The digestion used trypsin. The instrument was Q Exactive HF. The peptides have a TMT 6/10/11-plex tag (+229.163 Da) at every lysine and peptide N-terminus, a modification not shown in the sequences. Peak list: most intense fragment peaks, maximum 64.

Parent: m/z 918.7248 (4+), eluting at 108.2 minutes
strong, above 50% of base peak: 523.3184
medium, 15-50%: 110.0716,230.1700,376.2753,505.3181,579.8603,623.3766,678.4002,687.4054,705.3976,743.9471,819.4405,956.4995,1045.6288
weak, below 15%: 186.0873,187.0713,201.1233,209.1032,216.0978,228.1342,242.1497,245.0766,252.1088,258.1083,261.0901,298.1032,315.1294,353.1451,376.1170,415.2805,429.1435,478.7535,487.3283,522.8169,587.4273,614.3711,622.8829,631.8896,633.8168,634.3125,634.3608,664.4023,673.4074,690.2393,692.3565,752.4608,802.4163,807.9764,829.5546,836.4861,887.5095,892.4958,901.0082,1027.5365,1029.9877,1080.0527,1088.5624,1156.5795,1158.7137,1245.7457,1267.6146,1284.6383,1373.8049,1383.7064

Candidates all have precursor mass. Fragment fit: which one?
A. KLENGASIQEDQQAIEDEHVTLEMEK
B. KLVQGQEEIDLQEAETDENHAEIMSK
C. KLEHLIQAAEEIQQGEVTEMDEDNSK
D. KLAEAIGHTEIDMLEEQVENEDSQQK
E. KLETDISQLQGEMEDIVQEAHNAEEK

KLETDISQLQGEMEDIVQEAHNAEEK (E). b and y ions with a match: 6 for A, 3 for B, 4 for C, 2 for D and 28 for E.

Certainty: very strong, 99%
Fragment annotation: [(110.07, "imm H"), (186.09, "int QG"), (187.07, "int GE"), (201.12, "int IS"), (209.10, "int AH"), (216.10, "int SQ"), (228.13, "int VQ"), (230.17, "whole tag"), (242.15, "int QL"), (245.08, "int ED"), (252.11, "int HN"), (258.11, "int QE"), (261.09, "int EM"), (315.13, "int QGE"), (376.12, "int MED"), (376.28, "y1"), (415.28, "b3^2"), (478.75, "y6^2"), (505.32, "y2"), (523.32, "b5^2"), (579.86, "b6^2"), (587.43, "b1"), (614.37, "b7-H2O^2"), (623.38, "b7^2"), (633.82, "y9-H2O^2"), (634.31, "y9-NH3^2"), (634.36, "y3"), (678.40, "b8-H2O^2"), (687.41, "b8^2"), (692.36, "y10^2"), (705.40, "y4"), (743.95, "b9^2"), (802.42, "y5-NH3"), (807.98, "b10^2"), (819.44, "y5"), (829.55, "b3"), (836.49, "b11^2"), (892.50, "b12-NH3^2"), (901.01, "b12^2"), (956.50, "y6"), (1027.54, "y7"), (1045.63, "b5"), (1080.05, "b15-NH3^2"), (1088.56, "b15^2"), (1156.58, "y8"), (1158.71, "b6"), (1245.75, "b7"), (1267.61, "y9-NH3"), (1284.64, "y9"), (1373.80, "b8"), (1383.71, "y10")]